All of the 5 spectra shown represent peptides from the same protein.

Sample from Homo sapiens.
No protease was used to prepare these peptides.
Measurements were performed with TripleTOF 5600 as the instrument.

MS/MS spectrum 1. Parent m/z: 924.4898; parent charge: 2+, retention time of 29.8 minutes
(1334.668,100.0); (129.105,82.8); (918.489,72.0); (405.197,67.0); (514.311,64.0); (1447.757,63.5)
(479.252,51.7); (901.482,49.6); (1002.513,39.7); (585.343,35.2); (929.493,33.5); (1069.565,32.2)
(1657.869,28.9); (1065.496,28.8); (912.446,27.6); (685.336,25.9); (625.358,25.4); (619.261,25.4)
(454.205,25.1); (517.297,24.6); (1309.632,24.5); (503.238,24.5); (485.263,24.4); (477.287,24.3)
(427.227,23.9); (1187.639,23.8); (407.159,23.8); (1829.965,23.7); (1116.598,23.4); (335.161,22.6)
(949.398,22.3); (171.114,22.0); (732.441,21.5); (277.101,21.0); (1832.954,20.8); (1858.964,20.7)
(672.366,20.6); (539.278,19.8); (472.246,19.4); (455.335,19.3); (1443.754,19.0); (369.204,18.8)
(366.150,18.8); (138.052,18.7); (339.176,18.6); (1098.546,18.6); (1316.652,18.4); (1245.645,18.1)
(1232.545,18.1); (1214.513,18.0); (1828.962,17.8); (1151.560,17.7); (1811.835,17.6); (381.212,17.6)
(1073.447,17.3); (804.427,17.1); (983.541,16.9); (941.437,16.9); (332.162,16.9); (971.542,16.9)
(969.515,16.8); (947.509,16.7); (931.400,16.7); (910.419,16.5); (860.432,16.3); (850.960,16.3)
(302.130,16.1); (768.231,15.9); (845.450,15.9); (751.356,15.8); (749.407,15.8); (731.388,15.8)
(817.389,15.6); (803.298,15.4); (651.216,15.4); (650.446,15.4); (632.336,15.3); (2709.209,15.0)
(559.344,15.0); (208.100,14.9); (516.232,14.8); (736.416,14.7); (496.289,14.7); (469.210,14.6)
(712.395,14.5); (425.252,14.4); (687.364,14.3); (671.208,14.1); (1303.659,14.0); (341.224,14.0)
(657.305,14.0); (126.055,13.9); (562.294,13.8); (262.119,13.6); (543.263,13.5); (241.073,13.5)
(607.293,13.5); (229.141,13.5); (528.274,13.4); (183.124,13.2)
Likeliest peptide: (+42.01)-MVKIAFNTPTAVQKEE
Match probability: 0.99
Ions assigned: y2 = 277.101; y3 = 405.197; y5 = 632.336; y7 = 804.427; y8 = 901.482; y9 = 1002.513; y10 = 1116.598; y12 = 1334.668; y13 = 1447.757; b4 = 514.311; b5 = 585.343; b6 = 732.441; b8 = 947.509; b13 = 1443.754; b15++ = 850.960; y4-NH3 = 516.232; y6-H2O = 685.336; y10-H2O = 1098.546; y11-H2O = 1245.645; y12-H2O = 1316.652; y15-NH3 = 1657.869; b4-H2O = 496.289; b8-H2O = 929.493

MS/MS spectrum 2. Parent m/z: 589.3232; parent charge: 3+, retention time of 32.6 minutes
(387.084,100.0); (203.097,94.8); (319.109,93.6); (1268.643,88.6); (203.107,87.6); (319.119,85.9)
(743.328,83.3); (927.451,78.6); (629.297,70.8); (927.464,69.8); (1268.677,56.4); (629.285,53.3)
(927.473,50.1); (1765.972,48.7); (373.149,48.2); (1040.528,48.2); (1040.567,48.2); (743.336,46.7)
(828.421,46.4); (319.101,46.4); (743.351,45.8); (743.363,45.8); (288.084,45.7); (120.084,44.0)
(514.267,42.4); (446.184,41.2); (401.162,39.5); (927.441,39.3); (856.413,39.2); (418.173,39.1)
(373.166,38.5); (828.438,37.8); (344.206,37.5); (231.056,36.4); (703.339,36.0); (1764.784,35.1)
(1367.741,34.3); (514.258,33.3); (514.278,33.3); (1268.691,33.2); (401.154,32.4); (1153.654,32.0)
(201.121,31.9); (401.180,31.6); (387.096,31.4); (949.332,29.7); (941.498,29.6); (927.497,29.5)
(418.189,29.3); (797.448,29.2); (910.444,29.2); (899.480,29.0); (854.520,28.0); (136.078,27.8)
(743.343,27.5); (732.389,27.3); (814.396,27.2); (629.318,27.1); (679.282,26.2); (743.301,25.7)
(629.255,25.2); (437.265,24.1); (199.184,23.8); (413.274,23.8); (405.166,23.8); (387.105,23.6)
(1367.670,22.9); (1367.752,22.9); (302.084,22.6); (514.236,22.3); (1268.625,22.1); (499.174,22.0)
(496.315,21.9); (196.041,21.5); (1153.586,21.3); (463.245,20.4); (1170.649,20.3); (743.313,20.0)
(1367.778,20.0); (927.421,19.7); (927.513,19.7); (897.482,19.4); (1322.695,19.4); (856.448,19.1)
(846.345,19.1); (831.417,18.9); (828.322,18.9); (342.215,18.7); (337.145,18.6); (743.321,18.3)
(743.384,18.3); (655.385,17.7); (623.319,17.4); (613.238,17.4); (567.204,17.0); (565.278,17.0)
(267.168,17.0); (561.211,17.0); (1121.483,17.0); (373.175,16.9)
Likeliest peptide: IREDDNIAIIDVPVPS
Match probability: 0.99
Ions assigned: y2 = 203.107; y13 = 1367.670; b4 = 514.258; b5 = 629.285; b6 = 743.328; b7 = 856.413; b8 = 927.451; b9 = 1040.528; b11 = 1268.643; b12 = 1367.741; b8-NH3 = 910.444; a7 = 828.421

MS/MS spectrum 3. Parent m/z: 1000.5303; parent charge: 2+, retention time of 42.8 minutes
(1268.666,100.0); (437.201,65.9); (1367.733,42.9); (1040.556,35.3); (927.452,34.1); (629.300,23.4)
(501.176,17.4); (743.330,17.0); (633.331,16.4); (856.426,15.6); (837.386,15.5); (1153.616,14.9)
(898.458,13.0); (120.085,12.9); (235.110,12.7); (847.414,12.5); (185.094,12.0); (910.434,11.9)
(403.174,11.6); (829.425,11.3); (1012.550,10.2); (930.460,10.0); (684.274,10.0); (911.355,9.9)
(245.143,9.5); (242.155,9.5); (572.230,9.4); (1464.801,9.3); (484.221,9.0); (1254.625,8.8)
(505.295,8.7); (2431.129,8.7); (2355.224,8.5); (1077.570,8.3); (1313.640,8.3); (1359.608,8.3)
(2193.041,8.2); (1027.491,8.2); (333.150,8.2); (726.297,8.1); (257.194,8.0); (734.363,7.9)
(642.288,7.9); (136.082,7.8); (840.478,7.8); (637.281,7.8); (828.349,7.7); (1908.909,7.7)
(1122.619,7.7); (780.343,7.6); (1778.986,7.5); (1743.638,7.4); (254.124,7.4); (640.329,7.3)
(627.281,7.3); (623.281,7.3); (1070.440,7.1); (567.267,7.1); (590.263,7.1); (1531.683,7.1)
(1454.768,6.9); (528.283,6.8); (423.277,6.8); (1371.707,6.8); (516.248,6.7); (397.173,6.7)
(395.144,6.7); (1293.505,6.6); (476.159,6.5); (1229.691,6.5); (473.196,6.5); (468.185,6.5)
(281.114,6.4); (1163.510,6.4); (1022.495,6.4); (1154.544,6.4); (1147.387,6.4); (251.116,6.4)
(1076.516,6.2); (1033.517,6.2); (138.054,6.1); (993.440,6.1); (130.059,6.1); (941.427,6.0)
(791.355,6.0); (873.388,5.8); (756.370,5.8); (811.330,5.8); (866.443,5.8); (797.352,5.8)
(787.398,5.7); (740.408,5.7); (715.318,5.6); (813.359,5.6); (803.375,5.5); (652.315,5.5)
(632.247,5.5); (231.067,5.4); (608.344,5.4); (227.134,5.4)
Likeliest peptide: IREDDNIAIIDVPVPSFS
Match probability: 0.99
Ions assigned: y4 = 437.201; y6 = 633.331; y8 = 847.414; y13 = 1371.707; b5 = 629.300; b6 = 743.330; b7 = 856.426; b8 = 927.452; b9 = 1040.556; b10 = 1153.616; b11 = 1268.666; b12 = 1367.733; b13 = 1464.801; y2-H2O = 235.110; y8-H2O = 829.425; b6-NH3 = 726.297; b8-NH3 = 910.434; b9-H2O = 1022.495; a9 = 1012.550; int(PS) = 185.094; int(DD) = 231.067; int(PVPSF) = 528.283; imm F = 120.085

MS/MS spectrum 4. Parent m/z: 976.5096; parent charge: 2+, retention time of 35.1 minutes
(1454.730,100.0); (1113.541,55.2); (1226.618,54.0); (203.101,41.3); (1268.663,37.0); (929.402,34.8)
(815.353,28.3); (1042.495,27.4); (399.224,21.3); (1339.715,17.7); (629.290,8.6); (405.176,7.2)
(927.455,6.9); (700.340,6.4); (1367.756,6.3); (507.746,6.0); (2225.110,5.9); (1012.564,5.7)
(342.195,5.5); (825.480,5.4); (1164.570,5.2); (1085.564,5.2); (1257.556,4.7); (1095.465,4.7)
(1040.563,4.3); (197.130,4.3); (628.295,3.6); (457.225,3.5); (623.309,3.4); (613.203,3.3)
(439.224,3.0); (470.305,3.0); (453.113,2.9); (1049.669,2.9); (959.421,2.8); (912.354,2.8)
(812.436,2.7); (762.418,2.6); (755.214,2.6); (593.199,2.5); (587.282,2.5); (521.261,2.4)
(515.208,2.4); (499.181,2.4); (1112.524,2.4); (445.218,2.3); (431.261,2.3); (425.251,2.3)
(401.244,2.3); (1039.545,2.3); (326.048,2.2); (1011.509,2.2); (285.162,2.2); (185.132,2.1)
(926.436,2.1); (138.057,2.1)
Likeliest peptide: ADIREDDNIAIIDVPVPS
Match probability: 0.99
Ions assigned: y2 = 203.101; y4 = 399.224; y13 = 1367.756; b6 = 700.340; b7 = 815.353; b8 = 929.402; b9 = 1042.495; b10 = 1113.541; b11 = 1226.618; b12 = 1339.715; b13 = 1454.730; b4-NH3 = 439.224; b8-NH3 = 912.354; int(IA) = 185.132; int(VP) = 197.130; int(IDVP) = 425.251

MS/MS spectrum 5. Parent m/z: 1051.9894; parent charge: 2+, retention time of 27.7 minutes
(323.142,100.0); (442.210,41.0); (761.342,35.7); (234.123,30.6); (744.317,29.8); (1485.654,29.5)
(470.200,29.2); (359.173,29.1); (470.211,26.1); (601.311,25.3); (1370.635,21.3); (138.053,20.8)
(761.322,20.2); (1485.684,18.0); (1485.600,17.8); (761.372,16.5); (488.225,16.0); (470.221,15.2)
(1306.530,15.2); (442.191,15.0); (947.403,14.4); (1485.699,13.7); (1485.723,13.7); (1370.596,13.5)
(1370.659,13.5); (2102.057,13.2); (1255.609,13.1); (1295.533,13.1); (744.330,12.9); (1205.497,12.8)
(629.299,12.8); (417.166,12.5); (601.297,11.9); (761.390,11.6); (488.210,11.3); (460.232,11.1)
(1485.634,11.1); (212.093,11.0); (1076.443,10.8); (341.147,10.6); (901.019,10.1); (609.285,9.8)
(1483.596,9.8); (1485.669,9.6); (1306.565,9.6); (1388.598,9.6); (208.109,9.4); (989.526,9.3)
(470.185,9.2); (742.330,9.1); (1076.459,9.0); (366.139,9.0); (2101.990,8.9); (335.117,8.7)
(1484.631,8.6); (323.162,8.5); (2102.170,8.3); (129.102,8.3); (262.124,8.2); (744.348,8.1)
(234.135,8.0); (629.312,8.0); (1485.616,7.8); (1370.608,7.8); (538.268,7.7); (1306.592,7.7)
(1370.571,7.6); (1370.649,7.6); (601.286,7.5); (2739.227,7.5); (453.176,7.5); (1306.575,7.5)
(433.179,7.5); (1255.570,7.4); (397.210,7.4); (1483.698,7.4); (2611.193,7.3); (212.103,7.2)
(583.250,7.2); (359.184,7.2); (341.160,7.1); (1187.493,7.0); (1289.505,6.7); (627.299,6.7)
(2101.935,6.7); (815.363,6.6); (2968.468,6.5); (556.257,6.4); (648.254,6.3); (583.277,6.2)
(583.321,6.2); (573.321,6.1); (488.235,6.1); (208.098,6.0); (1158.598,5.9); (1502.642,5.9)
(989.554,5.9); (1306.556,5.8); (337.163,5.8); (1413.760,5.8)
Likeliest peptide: EPNFLPVTEEADIREDDN
Match probability: 0.99
Ions assigned: y5 = 648.254; y6 = 761.342; y8 = 947.403; y9 = 1076.443; y10 = 1205.497; y11 = 1306.530; y13 = 1502.642; b3 = 341.147; b4 = 488.210; b5 = 601.297; y6-NH3 = 744.317; y10-H2O = 1187.493; y11-NH3 = 1289.505; y12-NH3 = 1388.598; y13-H2O = 1484.631; y13-NH3 = 1485.634; b4-H2O = 470.200; b5-H2O = 583.277; int(PNF) = 359.173; int(PVTEE) = 556.257; int(PVTEEA) = 627.299; y13-H2O isotope = 1485.616

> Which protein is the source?
Integral membrane protein 2A (ITM2A, O43736).

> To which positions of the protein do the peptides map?
MVKIAFNTPTAVQKEE (1-16), EPNFLPVTEEADIREDDN (105-122), ADIREDDNIAIIDVPVPS (115-132), IREDDNIAIIDVPVPS (117-132), IREDDNIAIIDVPVPSFS (117-134).

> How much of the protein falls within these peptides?
The protein has 263 residues and they cover 46 of them (17%).